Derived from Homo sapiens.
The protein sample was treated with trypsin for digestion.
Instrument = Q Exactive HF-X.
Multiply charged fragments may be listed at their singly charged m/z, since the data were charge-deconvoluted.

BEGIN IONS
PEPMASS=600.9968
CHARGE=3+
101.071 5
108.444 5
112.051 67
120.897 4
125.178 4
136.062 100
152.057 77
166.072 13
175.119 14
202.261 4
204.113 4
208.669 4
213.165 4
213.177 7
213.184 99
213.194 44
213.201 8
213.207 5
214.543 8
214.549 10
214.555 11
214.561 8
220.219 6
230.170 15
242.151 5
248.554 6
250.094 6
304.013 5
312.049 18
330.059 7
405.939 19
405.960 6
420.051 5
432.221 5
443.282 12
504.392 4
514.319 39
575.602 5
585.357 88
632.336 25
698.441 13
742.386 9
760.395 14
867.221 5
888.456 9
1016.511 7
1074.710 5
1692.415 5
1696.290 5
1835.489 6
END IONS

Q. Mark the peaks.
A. 101.071 is immonium Q; 175.119 is y1; 230.170 is cleaved tag; 432.221 is y3; 443.282 is b3; 514.319 is b4; 585.357 is b5; 632.336 is y5; 698.441 is b6; 742.386 is y6-18; 760.395 is y6; 888.456 is y7; 1016.511 is y8

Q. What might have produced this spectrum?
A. {"(tmt)-AAAAALSQQQSLQER": "99%"}

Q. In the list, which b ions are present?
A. b3, b4, b5 and b6.

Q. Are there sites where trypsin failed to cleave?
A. Missed sites: 0.